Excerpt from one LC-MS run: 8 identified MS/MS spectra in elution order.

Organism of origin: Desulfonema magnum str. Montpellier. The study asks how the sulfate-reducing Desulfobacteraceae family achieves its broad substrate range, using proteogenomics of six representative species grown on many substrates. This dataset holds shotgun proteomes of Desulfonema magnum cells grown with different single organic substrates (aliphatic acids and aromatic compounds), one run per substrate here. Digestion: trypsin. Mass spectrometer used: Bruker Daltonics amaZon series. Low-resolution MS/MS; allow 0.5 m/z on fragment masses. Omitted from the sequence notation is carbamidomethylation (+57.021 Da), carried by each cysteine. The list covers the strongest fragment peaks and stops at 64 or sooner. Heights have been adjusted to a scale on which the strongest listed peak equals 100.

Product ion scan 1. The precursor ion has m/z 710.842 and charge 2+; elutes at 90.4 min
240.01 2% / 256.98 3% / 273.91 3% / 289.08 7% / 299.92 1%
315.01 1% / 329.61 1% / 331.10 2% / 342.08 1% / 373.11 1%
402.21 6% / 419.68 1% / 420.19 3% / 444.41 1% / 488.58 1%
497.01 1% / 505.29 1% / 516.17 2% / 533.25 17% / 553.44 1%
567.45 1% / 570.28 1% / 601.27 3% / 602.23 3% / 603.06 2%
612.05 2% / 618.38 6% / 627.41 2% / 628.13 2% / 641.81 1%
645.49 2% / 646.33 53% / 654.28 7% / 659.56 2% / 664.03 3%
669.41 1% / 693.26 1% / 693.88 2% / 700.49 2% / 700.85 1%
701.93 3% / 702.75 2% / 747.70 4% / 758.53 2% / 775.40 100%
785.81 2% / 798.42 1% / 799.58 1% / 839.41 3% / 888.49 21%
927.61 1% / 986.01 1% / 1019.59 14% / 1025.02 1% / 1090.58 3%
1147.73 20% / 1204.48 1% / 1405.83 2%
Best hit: LCGAMIPEEMAAK, probability 99%
Monoisotopic mass: 1419.6560 Da
From protein: Methylenetetrahydrofolate reductase (metF, A0A975GSR5)
Organism: Desulfonema magnum
Annotated peaks:
240.01 2% unassigned / 256.98 3% unassigned / 273.91 3% unassigned / 289.08 7% y3 / 299.92 1% unassigned
315.01 1% unassigned / 329.61 1% unassigned / 331.10 2% b3 / 342.08 1% unassigned / 373.11 1% unassigned
402.21 6% unassigned / 419.68 1% unassigned / 420.19 3% y4 / 444.41 1% unassigned / 488.58 1% unassigned
497.01 1% unassigned / 505.29 1% unassigned / 516.17 2% unassigned / 533.25 17% b5 / 553.44 1% unassigned
567.45 1% unassigned / 570.28 1% unassigned / 601.27 3% unassigned / 602.23 3% unassigned / 603.06 2% unassigned
612.05 2% unassigned / 618.38 6% a6 / 627.41 2% unassigned / 628.13 2% unassigned / 641.81 1% unassigned
645.49 2% unassigned / 646.33 53% b6 / 654.28 7% y12^2 / 659.56 2% unassigned / 664.03 3% unassigned
669.41 1% unassigned / 693.26 1% unassigned / 693.88 2% unassigned / 700.49 2% unassigned / 700.85 1% unassigned
701.93 3% parent-H2O^2 / 702.75 2% unassigned / 747.70 4% unassigned / 758.53 2% unassigned / 775.40 100% y7
785.81 2% unassigned / 798.42 1% unassigned / 799.58 1% unassigned / 839.41 3% unassigned / 888.49 21% y8
927.61 1% unassigned / 986.01 1% unassigned / 1019.59 14% y9 / 1025.02 1% unassigned / 1090.58 3% y10
1147.73 20% y11 / 1204.48 1% unassigned / 1405.83 2% unassigned

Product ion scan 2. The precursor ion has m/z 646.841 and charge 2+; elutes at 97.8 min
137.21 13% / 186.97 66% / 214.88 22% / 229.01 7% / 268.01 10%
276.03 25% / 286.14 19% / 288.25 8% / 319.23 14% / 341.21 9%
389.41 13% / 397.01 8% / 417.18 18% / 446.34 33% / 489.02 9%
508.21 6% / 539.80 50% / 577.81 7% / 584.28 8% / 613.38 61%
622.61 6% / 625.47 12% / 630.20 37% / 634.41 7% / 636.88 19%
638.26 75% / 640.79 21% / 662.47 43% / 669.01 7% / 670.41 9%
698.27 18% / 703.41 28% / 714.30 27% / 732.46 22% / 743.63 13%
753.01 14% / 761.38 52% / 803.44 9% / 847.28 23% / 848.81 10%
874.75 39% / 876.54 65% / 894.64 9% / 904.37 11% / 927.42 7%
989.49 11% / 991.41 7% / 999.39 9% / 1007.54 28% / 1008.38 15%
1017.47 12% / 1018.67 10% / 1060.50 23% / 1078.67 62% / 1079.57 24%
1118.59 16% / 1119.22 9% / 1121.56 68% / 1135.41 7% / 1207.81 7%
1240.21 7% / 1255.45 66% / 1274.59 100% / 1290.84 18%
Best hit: TIAMDVTDGLTR, probability 99%
Monoisotopic mass: 1291.6442 Da
From protein: ATP synthase subunit beta (atpD, A0A975BXK7)
Organism: Desulfonema magnum
Annotated peaks:
137.21 13% unassigned / 186.97 66% a2 / 214.88 22% unassigned / 229.01 7% unassigned / 268.01 10% unassigned
276.03 25% y2 / 286.14 19% b3 / 288.25 8% unassigned / 319.23 14% unassigned / 341.21 9% unassigned
389.41 13% y3 / 397.01 8% unassigned / 417.18 18% b4 / 446.34 33% y4 / 489.02 9% unassigned
508.21 6% unassigned / 539.80 50% y10^2 / 577.81 7% unassigned / 584.28 8% unassigned / 613.38 61% b6-H2O
622.61 6% unassigned / 625.47 12% unassigned / 630.20 37% unassigned / 634.41 7% unassigned / 636.88 19% unassigned
638.26 75% parent-H2O^2 / 640.79 21% unassigned / 662.47 43% y6 / 669.01 7% unassigned / 670.41 9% unassigned
698.27 18% unassigned / 703.41 28% unassigned / 714.30 27% b7-H2O / 732.46 22% b7 / 743.63 13% unassigned
753.01 14% unassigned / 761.38 52% y7 / 803.44 9% unassigned / 847.28 23% b8 / 848.81 10% unassigned
874.75 39% unassigned / 876.54 65% y8 / 894.64 9% unassigned / 904.37 11% b9 / 927.42 7% unassigned
989.49 11% y9-H2O or a10 / 991.41 7% unassigned / 999.39 9% b10-H2O / 1007.54 28% y9 / 1008.38 15% y9 isotope
1017.47 12% b10 / 1018.67 10% unassigned / 1060.50 23% y10-H2O / 1078.67 62% y10 / 1079.57 24% y10 isotope
1118.59 16% b11 / 1119.22 9% unassigned / 1121.56 68% unassigned / 1135.41 7% unassigned / 1207.81 7% unassigned
1240.21 7% unassigned / 1255.45 66% unassigned / 1274.59 100% unassigned / 1290.84 18% unassigned

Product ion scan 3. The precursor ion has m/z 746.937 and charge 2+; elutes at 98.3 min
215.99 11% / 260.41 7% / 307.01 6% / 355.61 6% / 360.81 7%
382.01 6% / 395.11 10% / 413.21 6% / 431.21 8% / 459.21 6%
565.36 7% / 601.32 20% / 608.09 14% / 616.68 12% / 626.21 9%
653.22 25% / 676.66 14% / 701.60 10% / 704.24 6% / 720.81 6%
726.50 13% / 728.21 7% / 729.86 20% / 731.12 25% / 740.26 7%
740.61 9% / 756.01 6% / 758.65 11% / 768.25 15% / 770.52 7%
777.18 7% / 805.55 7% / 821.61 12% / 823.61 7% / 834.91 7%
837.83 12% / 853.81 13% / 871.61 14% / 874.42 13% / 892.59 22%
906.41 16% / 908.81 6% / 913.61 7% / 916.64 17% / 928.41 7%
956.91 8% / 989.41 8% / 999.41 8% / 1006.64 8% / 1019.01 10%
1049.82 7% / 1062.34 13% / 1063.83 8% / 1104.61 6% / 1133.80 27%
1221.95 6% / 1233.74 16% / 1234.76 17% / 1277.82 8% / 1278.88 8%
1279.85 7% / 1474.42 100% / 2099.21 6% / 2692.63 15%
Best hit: SKGSAGLSAFVVELK, probability 99%
Monoisotopic mass: 1491.8297 Da
From protein: Acyl-CoA dehydrogenase (acdA1, A0A975GL43)
Organism: Desulfonema magnum
Annotated peaks:
215.99 11% b2 / 260.41 7% y2 / 307.01 6% unassigned / 355.61 6% unassigned / 360.81 7% unassigned
382.01 6% unassigned / 395.11 10% unassigned / 413.21 6% b5-H2O / 431.21 8% b5 / 459.21 6% unassigned
565.36 7% unassigned / 601.32 20% b7 / 608.09 14% unassigned / 616.68 12% unassigned / 626.21 9% unassigned
653.22 25% unassigned / 676.66 14% unassigned / 701.60 10% unassigned / 704.24 6% unassigned / 720.81 6% unassigned
726.50 13% unassigned / 728.21 7% unassigned / 729.86 20% unassigned / 731.12 25% unassigned / 740.26 7% unassigned
740.61 9% unassigned / 756.01 6% unassigned / 758.65 11% unassigned / 768.25 15% unassigned / 770.52 7% unassigned
777.18 7% unassigned / 805.55 7% y7 / 821.61 12% unassigned / 823.61 7% unassigned / 834.91 7% unassigned
837.83 12% unassigned / 853.81 13% unassigned / 871.61 14% unassigned / 874.42 13% y8-H2O / 892.59 22% y8
906.41 16% b10 / 908.81 6% unassigned / 913.61 7% unassigned / 916.64 17% unassigned / 928.41 7% unassigned
956.91 8% unassigned / 989.41 8% unassigned / 999.41 8% unassigned / 1006.64 8% unassigned / 1019.01 10% unassigned
1049.82 7% unassigned / 1062.34 13% y10 / 1063.83 8% unassigned / 1104.61 6% b12 / 1133.80 27% y11
1221.95 6% unassigned / 1233.74 16% b13 / 1234.76 17% unassigned / 1277.82 8% y13 / 1278.88 8% y13 isotope
1279.85 7% unassigned / 1474.42 100% unassigned / 2099.21 6% unassigned / 2692.63 15% unassigned

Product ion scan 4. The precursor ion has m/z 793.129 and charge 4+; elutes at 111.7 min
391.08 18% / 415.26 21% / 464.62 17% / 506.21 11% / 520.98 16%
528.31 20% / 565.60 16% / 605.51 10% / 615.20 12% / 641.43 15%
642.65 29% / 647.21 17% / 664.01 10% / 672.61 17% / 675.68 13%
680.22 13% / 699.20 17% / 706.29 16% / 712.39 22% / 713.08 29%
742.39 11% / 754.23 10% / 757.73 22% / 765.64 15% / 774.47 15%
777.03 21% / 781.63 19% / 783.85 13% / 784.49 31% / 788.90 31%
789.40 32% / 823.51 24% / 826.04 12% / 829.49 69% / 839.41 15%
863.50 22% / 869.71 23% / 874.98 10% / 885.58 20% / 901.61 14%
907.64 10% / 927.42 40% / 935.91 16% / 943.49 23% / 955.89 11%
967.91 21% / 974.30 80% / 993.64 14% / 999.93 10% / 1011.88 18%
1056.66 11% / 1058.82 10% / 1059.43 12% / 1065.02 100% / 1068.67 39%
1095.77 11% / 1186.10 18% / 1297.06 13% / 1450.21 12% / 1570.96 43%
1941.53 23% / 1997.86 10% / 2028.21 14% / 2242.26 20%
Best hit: HINSLLDNKPQYTMDDGADLVSTLHSER, probability 99%
Monoisotopic mass: 3168.5146 Da
From protein: Adenosylhomocysteinase (ahcY, A0A975GNU8)
Organism: Desulfonema magnum
Annotated peaks:
391.08 18% y3 / 415.26 21% y7^2 / 464.62 17% unassigned / 506.21 11% unassigned / 520.98 16% unassigned
528.31 20% y4 / 565.60 16% b5 / 605.51 10% unassigned / 615.20 12% unassigned / 641.43 15% y5
642.65 29% unassigned / 647.21 17% unassigned / 664.01 10% unassigned / 672.61 17% unassigned / 675.68 13% unassigned
680.22 13% y18^3 / 699.20 17% unassigned / 706.29 16% unassigned / 712.39 22% b12^2 or y19^3 / 713.08 29% unassigned
742.39 11% y6 / 754.23 10% unassigned / 757.73 22% y14^2 / 765.64 15% unassigned / 774.47 15% unassigned
777.03 21% unassigned / 781.63 19% unassigned / 783.85 13% unassigned / 784.49 31% unassigned / 788.90 31% parent-H2O^4
789.40 32% unassigned / 823.51 24% y15^2 / 826.04 12% unassigned / 829.49 69% y7 / 839.41 15% unassigned
863.50 22% unassigned / 869.71 23% unassigned / 874.98 10% unassigned / 885.58 20% unassigned / 901.61 14% unassigned
907.64 10% b8 / 927.42 40% b25^3 / 935.91 16% y25^3 / 943.49 23% b16^2 / 955.89 11% y17^2
967.91 21% unassigned / 974.30 80% y26^3 / 993.64 14% unassigned / 999.93 10% unassigned / 1011.88 18% y27^3
1056.66 11% unassigned / 1058.82 10% unassigned / 1059.43 12% unassigned / 1065.02 100% b19^2 / 1068.67 39% unassigned
1095.77 11% unassigned / 1186.10 18% unassigned / 1297.06 13% unassigned / 1450.21 12% unassigned / 1570.96 43% unassigned
1941.53 23% unassigned / 1997.86 10% unassigned / 2028.21 14% unassigned / 2242.26 20% b20

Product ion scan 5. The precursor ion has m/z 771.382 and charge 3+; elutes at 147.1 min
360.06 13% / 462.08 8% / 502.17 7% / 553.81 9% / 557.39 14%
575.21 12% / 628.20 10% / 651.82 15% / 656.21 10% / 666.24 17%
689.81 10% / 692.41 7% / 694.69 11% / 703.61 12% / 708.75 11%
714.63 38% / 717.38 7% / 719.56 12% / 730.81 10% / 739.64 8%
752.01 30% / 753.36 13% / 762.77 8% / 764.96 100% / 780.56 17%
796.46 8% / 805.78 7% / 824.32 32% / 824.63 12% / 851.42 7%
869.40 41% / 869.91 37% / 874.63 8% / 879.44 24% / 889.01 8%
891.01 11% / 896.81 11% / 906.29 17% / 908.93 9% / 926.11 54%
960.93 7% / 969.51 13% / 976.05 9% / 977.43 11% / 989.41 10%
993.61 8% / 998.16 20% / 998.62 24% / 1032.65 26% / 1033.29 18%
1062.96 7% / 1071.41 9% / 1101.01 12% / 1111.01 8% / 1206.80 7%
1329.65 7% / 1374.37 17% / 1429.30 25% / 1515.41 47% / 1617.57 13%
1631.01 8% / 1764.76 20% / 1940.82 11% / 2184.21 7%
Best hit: LGFGSIFTDHMLNVDYEPEK, probability 99%
Monoisotopic mass: 2311.0831 Da
From protein: Branched-chain-amino-acid aminotransferase (ilvE, A0A975BVX6)
Organism: Desulfonema magnum
Annotated peaks:
360.06 13% unassigned / 462.08 8% b5 / 502.17 7% y4 / 553.81 9% y9^2 / 557.39 14% b6-H2O
575.21 12% b6 / 628.20 10% unassigned / 651.82 15% unassigned / 656.21 10% unassigned / 666.24 17% unassigned
689.81 10% unassigned / 692.41 7% unassigned / 694.69 11% unassigned / 703.61 12% unassigned / 708.75 11% unassigned
714.63 38% y18^3 / 717.38 7% b13^2 / 719.56 12% unassigned / 730.81 10% unassigned / 739.64 8% unassigned
752.01 30% unassigned / 753.36 13% unassigned / 762.77 8% unassigned / 764.96 100% unassigned / 780.56 17% y6
796.46 8% unassigned / 805.78 7% unassigned / 824.32 32% b15^2 / 824.63 12% unassigned / 851.42 7% unassigned
869.40 41% y14^2 / 869.91 37% unassigned / 874.63 8% unassigned / 879.44 24% y7 / 889.01 8% unassigned
891.01 11% unassigned / 896.81 11% unassigned / 906.29 17% b16^2 / 908.93 9% unassigned / 926.11 54% y15^2
960.93 7% unassigned / 969.51 13% y16^2 / 976.05 9% unassigned / 977.43 11% unassigned / 989.41 10% unassigned
993.61 8% y8 / 998.16 20% y17^2 / 998.62 24% unassigned / 1032.65 26% unassigned / 1033.29 18% unassigned
1062.96 7% unassigned / 1071.41 9% y18^2 / 1101.01 12% unassigned / 1111.01 8% unassigned / 1206.80 7% b11
1329.65 7% unassigned / 1374.37 17% unassigned / 1429.30 25% unassigned / 1515.41 47% unassigned / 1617.57 13% unassigned
1631.01 8% unassigned / 1764.76 20% unassigned / 1940.82 11% unassigned / 2184.21 7% unassigned

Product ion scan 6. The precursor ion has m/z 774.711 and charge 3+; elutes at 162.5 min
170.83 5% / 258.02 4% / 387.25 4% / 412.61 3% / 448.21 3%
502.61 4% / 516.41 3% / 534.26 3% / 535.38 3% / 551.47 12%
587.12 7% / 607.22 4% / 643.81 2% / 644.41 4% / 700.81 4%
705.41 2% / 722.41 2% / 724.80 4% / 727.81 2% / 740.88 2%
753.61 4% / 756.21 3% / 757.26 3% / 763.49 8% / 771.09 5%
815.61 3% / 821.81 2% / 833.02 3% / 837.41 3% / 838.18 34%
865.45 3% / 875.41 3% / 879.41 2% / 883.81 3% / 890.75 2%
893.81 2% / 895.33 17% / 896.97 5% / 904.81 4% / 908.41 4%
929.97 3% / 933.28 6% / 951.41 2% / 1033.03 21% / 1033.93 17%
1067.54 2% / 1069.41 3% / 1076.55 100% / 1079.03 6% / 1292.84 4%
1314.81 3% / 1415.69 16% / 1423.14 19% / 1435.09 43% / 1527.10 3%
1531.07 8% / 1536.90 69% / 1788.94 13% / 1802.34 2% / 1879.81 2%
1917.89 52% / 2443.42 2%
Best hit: GISFEIMEEIADISSEESHAK, probability 99%
Monoisotopic mass: 2321.0733 Da
From protein: Cyclic nucleotide-binding domain-containing protein (dnm_000340, A0A975GJY1)
Organism: Desulfonema magnum
Annotated peaks:
170.83 5% unassigned / 258.02 4% b3 / 387.25 4% b4-H2O / 412.61 3% unassigned / 448.21 3% unassigned
502.61 4% unassigned / 516.41 3% b5-H2O / 534.26 3% b5 / 535.38 3% unassigned / 551.47 12% y10^2
587.12 7% unassigned / 607.22 4% unassigned / 643.81 2% y12^2 / 644.41 4% unassigned / 700.81 4% unassigned
705.41 2% unassigned / 722.41 2% unassigned / 724.80 4% b13^2 / 727.81 2% unassigned / 740.88 2% unassigned
753.61 4% unassigned / 756.21 3% unassigned / 757.26 3% unassigned / 763.49 8% unassigned / 771.09 5% unassigned
815.61 3% unassigned / 821.81 2% unassigned / 833.02 3% unassigned / 837.41 3% unassigned / 838.18 34% y15^2
865.45 3% unassigned / 875.41 3% unassigned / 879.41 2% a8 / 883.81 3% unassigned / 890.75 2% unassigned
893.81 2% unassigned / 895.33 17% y16^2 / 896.97 5% unassigned / 904.81 4% unassigned / 908.41 4% unassigned
929.97 3% unassigned / 933.28 6% unassigned / 951.41 2% unassigned / 1033.03 21% y18^2 / 1033.93 17% unassigned
1067.54 2% y19-H2O^2 / 1069.41 3% unassigned / 1076.55 100% y19^2 / 1079.03 6% unassigned / 1292.84 4% unassigned
1314.81 3% unassigned / 1415.69 16% y13 / 1423.14 19% unassigned / 1435.09 43% unassigned / 1527.10 3% unassigned
1531.07 8% unassigned / 1536.90 69% unassigned / 1788.94 13% y16 / 1802.34 2% unassigned / 1879.81 2% unassigned
1917.89 52% y17 / 2443.42 2% unassigned

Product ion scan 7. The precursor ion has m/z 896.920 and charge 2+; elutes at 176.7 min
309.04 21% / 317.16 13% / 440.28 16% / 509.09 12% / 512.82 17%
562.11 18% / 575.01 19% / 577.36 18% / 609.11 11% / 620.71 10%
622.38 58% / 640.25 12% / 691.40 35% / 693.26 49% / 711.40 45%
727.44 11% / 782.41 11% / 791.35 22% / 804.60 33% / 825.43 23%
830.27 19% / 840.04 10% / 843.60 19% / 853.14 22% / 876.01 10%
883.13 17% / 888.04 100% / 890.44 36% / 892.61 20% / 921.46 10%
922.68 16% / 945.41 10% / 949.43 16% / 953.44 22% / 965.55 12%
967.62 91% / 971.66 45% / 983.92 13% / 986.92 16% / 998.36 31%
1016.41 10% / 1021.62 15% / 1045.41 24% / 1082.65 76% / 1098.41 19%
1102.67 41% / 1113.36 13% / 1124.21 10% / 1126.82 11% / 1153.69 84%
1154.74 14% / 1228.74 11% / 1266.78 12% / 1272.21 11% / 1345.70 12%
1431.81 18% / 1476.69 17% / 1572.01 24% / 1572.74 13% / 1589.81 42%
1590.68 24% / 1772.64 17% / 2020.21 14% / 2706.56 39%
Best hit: NPDLSIADYLNEMIGK, probability 99%
Monoisotopic mass: 1791.8713 Da
From protein: Elongation factor Ts (tsf, A0A975GPF6)
Organism: Desulfonema magnum
Annotated peaks:
309.04 21% unassigned / 317.16 13% y3 / 440.28 16% b4 / 509.09 12% unassigned / 512.82 17% unassigned
562.11 18% unassigned / 575.01 19% unassigned / 577.36 18% y5 or y10^2 / 609.11 11% unassigned / 620.71 10% unassigned
622.38 58% b6-H2O / 640.25 12% unassigned / 691.40 35% y6 / 693.26 49% unassigned / 711.40 45% b7
727.44 11% unassigned / 782.41 11% unassigned / 791.35 22% unassigned / 804.60 33% y7 / 825.43 23% unassigned
830.27 19% unassigned / 840.04 10% y15^2 / 843.60 19% unassigned / 853.14 22% unassigned / 876.01 10% unassigned
883.13 17% unassigned / 888.04 100% parent-H2O^2 / 890.44 36% unassigned / 892.61 20% unassigned / 921.46 10% unassigned
922.68 16% unassigned / 945.41 10% unassigned / 949.43 16% unassigned / 953.44 22% unassigned / 965.55 12% unassigned
967.62 91% y8 / 971.66 45% b9-H2O / 983.92 13% unassigned / 986.92 16% unassigned / 998.36 31% unassigned
1016.41 10% unassigned / 1021.62 15% unassigned / 1045.41 24% unassigned / 1082.65 76% y9 / 1098.41 19% unassigned
1102.67 41% b10 / 1113.36 13% unassigned / 1124.21 10% unassigned / 1126.82 11% unassigned / 1153.69 84% y10
1154.74 14% y10 isotope / 1228.74 11% unassigned / 1266.78 12% y11 / 1272.21 11% unassigned / 1345.70 12% b12
1431.81 18% unassigned / 1476.69 17% b13 / 1572.01 24% unassigned / 1572.74 13% unassigned / 1589.81 42% b14
1590.68 24% b14 isotope / 1772.64 17% unassigned / 2020.21 14% unassigned / 2706.56 39% unassigned

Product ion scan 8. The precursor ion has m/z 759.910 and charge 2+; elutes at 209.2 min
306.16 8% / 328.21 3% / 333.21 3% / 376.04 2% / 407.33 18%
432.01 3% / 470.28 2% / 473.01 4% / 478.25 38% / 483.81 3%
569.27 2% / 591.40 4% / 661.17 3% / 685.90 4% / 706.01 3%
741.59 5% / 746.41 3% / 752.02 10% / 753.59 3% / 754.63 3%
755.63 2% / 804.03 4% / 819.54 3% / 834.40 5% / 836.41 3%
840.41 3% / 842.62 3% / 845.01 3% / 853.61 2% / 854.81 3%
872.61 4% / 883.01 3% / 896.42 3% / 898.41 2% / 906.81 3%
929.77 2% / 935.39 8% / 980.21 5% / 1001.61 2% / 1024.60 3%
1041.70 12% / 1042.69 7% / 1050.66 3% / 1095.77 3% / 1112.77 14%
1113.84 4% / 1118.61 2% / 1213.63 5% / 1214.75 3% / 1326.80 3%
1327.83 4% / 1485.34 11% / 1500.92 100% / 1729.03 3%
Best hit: NLEIVMDLLATMR, probability 99%
Monoisotopic mass: 1517.7946 Da
From protein: AprA (aprA, A6YCU3)
Organism: Desulfonema magnum
Annotated peaks:
306.16 8% y2 / 328.21 3% unassigned / 333.21 3% unassigned / 376.04 2% unassigned / 407.33 18% y3
432.01 3% unassigned / 470.28 2% b4 / 473.01 4% unassigned / 478.25 38% y4 / 483.81 3% unassigned
569.27 2% b5 / 591.40 4% y5 / 661.17 3% unassigned / 685.90 4% unassigned / 706.01 3% unassigned
741.59 5% unassigned / 746.41 3% unassigned / 752.02 10% unassigned / 753.59 3% unassigned / 754.63 3% unassigned
755.63 2% unassigned / 804.03 4% unassigned / 819.54 3% y7 / 834.40 5% unassigned / 836.41 3% unassigned
840.41 3% unassigned / 842.62 3% unassigned / 845.01 3% unassigned / 853.61 2% unassigned / 854.81 3% unassigned
872.61 4% unassigned / 883.01 3% unassigned / 896.42 3% unassigned / 898.41 2% unassigned / 906.81 3% unassigned
929.77 2% unassigned / 935.39 8% unassigned / 980.21 5% unassigned / 1001.61 2% unassigned / 1024.60 3% b9-NH3
1041.70 12% b9 / 1042.69 7% b9 isotope / 1050.66 3% unassigned / 1095.77 3% b10-NH3 / 1112.77 14% b10
1113.84 4% b10 isotope / 1118.61 2% unassigned / 1213.63 5% b11 / 1214.75 3% b11 isotope / 1326.80 3% b12-H2O
1327.83 4% b12-NH3 / 1485.34 11% unassigned / 1500.92 100% unassigned / 1729.03 3% unassigned